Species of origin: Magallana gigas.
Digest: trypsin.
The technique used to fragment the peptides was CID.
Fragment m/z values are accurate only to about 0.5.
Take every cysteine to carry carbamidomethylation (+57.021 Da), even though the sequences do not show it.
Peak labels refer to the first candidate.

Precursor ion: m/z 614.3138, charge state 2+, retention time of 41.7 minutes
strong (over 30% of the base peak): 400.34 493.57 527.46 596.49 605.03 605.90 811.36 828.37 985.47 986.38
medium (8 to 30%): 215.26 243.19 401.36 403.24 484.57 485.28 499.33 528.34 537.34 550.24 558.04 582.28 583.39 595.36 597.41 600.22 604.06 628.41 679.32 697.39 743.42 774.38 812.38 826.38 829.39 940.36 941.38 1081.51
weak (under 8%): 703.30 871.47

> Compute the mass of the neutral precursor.
1226.613 Da [(m/z − 1.00728) × 2].

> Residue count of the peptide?
11 residues.

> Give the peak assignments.
400.34 = y4, 499.33 = y5, 628.41 = y6, 743.42 = y7, 871.47 = y8, 985.47 = y9, 493.57 = y9++, 558.04 = y10++, 243.19 = b2, 485.28 = b4, 600.22 = b5, 828.37 = b7, 1081.51 = b10, 582.28 = b5-H2O, 811.36 = b7-NH3, 215.26 = a2, 605.03 = p-H2O++, 401.36 = y4 iso1, 812.38 = b7-NH3 iso1, 829.39 = b7 iso1

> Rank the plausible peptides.
IENQDEVPGVK [99%]

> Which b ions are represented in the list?
b2, b4, b5, b7 and b10.

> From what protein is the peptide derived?
dihydropyrimidinase (A0A8W8MU82), residues 622 to 632; the same sequence is also encoded elsewhere (other genes: 2).

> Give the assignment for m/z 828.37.
m/z 828.37 is b7: the first 7 residues (IENQDEV), charge 1+.

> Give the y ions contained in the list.
y4, y5, y6, y7, y8, y9 and y10.